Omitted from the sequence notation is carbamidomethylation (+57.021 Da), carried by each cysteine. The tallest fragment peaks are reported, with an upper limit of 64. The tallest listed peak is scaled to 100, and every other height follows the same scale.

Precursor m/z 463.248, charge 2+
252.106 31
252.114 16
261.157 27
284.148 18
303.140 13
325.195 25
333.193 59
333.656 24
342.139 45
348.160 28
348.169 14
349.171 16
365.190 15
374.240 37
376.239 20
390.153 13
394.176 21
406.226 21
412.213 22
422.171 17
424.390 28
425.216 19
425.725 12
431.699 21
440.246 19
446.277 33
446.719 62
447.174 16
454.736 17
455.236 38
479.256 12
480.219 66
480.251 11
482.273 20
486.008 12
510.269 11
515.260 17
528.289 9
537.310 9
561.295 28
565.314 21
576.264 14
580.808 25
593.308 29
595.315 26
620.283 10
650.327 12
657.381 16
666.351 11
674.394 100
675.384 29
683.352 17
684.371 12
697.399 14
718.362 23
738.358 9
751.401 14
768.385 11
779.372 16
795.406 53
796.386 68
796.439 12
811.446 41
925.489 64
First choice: NHLDLWK, probability 99%
Mods: none | Calculated mass: 924.4818 Da | Backbone bonds with an ion: 6 of 6 | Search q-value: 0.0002 | From protein: Phosphodiesterase (Fjoh_0351, A5FN29) | Organism: Flavobacterium johnsoniae | Precursor neutral mass: 924.481 Da | Stretches of unproven order: none
Peak labels: [(674.394, "y5"), (480.219, "b4"), (925.489, "p"), (333.193, "y2"), (811.446, "y6"), (446.277, "y3"), (252.106, "b2"), (593.308, "b5"), (561.295, "y4"), (406.226, "y6^2"), (454.736, "p-NH3^2"), (779.372, "b6"), (365.190, "b3"), (348.169, "b3-NH3")]

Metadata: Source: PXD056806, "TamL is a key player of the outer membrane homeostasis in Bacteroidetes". The sample material stems from Flavobacterium johnsoniae. The sample was digested using trypsin. Measured on timsTOF Pro.